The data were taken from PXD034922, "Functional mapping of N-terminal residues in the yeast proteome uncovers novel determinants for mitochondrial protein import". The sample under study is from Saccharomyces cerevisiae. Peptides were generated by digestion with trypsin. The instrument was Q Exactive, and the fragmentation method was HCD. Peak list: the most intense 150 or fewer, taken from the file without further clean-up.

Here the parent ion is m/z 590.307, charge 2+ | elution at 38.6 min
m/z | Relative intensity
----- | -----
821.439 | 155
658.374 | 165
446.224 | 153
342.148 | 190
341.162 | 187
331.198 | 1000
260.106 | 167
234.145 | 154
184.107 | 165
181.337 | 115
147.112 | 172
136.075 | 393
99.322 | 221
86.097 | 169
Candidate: QMVYIVDPSK
Confidence in the match: 0.99
Theoretical neutral mass: 1178.6005 Da
Explained intensity: 85%
Protein: U3 small nucleolar RNA-associated protein 9 (UTP9, P38882)
Position in protein: 194-203
Neutral mass: 1178.599 Da
Fragment assignments: 147.112 (y(1)) | 234.145 (y(2)) | 331.198 (y(3)) | 446.224 (y(4)) | 658.374 (y(6)) | 821.439 (y(7)) | 260.106 (b(2)) | 341.162 (b(3)-H2O) | 342.148 (b(3)-NH3) | 86.097 (L/I immonium) | 136.075 (Y immonium)